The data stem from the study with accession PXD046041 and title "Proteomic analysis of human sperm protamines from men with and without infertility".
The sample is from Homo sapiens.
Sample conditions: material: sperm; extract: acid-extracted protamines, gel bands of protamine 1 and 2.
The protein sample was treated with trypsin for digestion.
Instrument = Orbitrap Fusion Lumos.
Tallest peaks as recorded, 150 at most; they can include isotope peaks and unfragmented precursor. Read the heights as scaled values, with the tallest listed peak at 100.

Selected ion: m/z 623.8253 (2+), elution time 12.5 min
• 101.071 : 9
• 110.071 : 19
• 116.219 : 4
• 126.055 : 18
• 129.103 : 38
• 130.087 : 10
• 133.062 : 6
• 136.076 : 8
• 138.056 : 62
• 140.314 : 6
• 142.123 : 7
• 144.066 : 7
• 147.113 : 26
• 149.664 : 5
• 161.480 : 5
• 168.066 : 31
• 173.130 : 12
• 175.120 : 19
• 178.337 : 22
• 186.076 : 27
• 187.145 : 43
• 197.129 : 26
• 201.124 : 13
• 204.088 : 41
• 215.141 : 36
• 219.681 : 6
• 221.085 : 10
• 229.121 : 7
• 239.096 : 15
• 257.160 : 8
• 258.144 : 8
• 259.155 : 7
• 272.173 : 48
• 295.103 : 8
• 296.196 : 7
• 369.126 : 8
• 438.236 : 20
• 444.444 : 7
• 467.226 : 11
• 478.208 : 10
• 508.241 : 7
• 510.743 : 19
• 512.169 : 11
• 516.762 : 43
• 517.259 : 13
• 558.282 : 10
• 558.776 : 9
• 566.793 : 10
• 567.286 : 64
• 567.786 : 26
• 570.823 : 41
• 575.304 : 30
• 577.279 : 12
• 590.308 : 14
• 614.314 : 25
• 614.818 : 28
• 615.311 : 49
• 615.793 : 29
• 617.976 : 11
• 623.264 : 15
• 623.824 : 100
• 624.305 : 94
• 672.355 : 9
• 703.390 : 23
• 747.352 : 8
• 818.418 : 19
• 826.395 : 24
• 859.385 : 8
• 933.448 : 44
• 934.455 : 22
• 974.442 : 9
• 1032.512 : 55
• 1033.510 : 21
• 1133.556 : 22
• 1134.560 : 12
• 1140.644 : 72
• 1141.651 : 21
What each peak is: {"101.071": "Imm-Q", "110.071": "Imm-H", "129.103": "y1-H2O", "130.087": "y1-NH3", "136.076": "Imm-Y", "147.113": "y1", "173.130": "int(TV-CO)", "187.145": "a2", "197.129": "b2-H2O", "201.124": "int(TV)", "215.141": "b2", "257.160": "y2-H2O", "258.144": "y2-NH3", "296.196": "b3-H2O", "438.236": "y3", "467.226": "y7++", "508.241": "y8-NH3++", "516.762": "y8++", "517.259": "y8++ 13C", "558.282": "y9-H2O++", "558.776": "y9-NH3++", "567.286": "y9++", "567.786": "y9++ 13C", "575.304": "y4", "614.818": "precursor-H2O++", "615.311": "precursor-NH3++", "623.824": "precursor++", "672.355": "b6", "703.390": "y5", "818.418": "y6", "933.448": "y7", "934.455": "y7 13C", "1032.512": "y8", "1033.510": "y8 13C", "1133.556": "y9", "1134.560": "y9 13C"}
Potential peptides:
#1 ITVDDKHYQK | 99%
Precursor error: +0.6 ppm
Protein: Alpha-S2-casein (CSN1S2, P02663)
Location: 86-95
Observed mass: 1245.636 Da